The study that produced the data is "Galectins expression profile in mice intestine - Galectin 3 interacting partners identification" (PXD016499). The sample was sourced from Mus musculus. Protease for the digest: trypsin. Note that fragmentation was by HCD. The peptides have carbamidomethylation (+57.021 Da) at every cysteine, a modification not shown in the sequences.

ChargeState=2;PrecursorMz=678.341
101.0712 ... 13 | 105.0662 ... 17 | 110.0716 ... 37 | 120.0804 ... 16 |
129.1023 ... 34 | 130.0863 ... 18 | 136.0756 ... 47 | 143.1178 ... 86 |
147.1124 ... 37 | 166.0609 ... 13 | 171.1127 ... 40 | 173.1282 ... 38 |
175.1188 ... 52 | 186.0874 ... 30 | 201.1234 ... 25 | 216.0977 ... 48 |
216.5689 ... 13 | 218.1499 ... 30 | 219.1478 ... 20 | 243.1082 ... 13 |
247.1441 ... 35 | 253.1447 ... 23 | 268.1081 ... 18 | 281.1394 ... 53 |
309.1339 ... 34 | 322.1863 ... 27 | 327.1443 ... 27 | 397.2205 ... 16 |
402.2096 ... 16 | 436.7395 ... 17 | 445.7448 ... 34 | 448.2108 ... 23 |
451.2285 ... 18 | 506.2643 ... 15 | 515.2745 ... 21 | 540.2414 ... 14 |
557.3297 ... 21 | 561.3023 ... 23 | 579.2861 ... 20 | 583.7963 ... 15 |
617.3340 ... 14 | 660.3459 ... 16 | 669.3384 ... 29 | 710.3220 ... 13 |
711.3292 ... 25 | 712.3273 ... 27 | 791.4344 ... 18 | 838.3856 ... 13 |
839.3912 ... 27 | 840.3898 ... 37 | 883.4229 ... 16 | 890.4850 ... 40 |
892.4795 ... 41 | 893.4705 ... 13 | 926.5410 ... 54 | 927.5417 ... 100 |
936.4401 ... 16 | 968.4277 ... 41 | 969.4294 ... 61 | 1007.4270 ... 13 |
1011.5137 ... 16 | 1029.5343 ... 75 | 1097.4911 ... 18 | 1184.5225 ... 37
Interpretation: (+42.01)-FHHTFSPEIAK - likely
Neutral mass: 1354.667 Da
Assignments:
- 147.1124: y1
- 218.1499: y2
- 557.3297: y5
- 791.4344: y7
- 892.4795: y8
- 1029.5343: y9
- 515.2745: y9^2+
- 583.7963: y10^2+
- 327.1443: b2
- 712.3273: b5
- 129.1023: y1-H2O
- 130.0863: y1-NH3
- 201.1234: y2-NH3
- 1011.5137: y9-H2O
- 506.2643: y9-H2O^2+
- 309.1339: b2-H2O
- 1007.4270: b8-H2O
- 669.3384: precursor-H2O^2+
- 110.0716: Imm-H
- 120.0804: Imm-F